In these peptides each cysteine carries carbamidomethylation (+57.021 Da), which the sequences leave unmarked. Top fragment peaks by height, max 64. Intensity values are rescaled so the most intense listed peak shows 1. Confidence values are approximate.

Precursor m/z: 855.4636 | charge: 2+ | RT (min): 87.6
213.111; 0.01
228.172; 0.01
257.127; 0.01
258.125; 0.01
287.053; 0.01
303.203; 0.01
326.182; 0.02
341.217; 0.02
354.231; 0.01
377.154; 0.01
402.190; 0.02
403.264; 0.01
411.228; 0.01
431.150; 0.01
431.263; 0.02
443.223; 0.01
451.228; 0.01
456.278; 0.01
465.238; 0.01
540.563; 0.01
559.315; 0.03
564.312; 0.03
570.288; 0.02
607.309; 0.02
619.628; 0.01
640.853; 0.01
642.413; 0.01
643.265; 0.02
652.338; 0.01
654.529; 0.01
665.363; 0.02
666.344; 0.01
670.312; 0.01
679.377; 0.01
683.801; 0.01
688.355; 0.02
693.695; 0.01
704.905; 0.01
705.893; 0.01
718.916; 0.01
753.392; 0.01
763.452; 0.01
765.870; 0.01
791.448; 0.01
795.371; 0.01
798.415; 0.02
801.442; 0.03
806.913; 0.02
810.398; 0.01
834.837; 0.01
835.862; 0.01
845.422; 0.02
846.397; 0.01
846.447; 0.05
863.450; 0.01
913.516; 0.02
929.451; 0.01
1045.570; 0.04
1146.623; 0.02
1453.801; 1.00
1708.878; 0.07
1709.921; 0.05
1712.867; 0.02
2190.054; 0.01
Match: GAGAPPLTMLLEGAAGVGK [99%]
PTMs: none
Molecular formula: C75H128N20O23S
Share of listed intensity explained: 65%
Cleavages seen: 10 of 18
Protein: NLR family pyrin domain containing 13 (NLRP13, G3MYV6)
Residues: 171-189
Protein's organism: Bos taurus
Stretches of unproven order: G1-A2, G3-A4, M9-L10, G13-A14, A15-G16, V17-K19
Peak identities: 303.203 y(3) +VGK, 431.263 y(5) +AG, 559.315 y(7) +GA, 688.355 y(8) +E, 801.442 y(9) +L, 1045.570 y(11) +ML, 1146.623 y(12) +T, 1453.801 y(15) +PPL, 791.448 y(17)++ +GA, 257.127 b(4), 451.228 b(6) +PP, 564.312 b(7) +L, 665.363 b(8) +T, 846.447 parent-H2O++, 1709.921 parent

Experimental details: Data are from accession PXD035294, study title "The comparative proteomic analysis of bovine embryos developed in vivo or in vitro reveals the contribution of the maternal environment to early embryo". Sample: Bos taurus. The study compares the proteome of bovine embryos developed in vivo (recovered from superovulated, inseminated donors) with embryos produced in vitro, to assess the maternal contribution to early development. Pools of 4 grade-1 embryos at five stages (4-6 cell, 8-12 cell, morula, compact morula, blastocyst) were analysed by label-free quantitative nanoLC-MS/MS, with 3-4 pools per origin and stage. Sample conditions: material: pool of 4 embryos; time: 8-12 cell stage. Proteins were cut into peptides with trypsin. The instrument was timsTOF.